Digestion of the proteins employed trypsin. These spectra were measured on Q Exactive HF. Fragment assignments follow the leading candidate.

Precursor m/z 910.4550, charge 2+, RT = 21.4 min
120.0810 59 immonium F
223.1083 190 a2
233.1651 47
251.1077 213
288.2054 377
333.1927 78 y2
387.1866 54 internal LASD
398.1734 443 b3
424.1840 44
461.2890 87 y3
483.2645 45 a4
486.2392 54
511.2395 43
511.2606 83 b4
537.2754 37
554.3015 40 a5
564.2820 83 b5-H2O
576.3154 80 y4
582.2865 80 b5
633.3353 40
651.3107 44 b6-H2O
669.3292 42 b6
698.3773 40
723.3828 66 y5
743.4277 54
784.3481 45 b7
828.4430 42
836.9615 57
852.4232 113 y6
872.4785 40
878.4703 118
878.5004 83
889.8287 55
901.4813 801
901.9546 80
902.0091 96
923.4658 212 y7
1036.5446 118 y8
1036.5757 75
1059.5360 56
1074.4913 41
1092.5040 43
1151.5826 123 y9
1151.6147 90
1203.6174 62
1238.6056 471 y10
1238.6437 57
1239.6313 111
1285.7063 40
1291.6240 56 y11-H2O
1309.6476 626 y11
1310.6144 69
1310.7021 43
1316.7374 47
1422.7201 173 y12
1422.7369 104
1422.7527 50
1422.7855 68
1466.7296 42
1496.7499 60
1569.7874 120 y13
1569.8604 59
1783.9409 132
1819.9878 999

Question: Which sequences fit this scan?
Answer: SYFLASDIAEFDKWK
Certainty: 0.99

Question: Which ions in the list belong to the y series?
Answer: y2, y3, y4, y5, y6, y7, y8, y9, y10, y11, y12 and y13.

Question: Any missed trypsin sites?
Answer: Cleavage did not occur after K13; the total is 1.

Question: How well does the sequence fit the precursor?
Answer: The deviation from the calculated m/z of 910.4487 is +6.9 ppm.

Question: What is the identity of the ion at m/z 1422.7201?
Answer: What appears at m/z 1422.7201 is y12, namely the last 12 residues (LASDIAEFDKWK), charge 1+.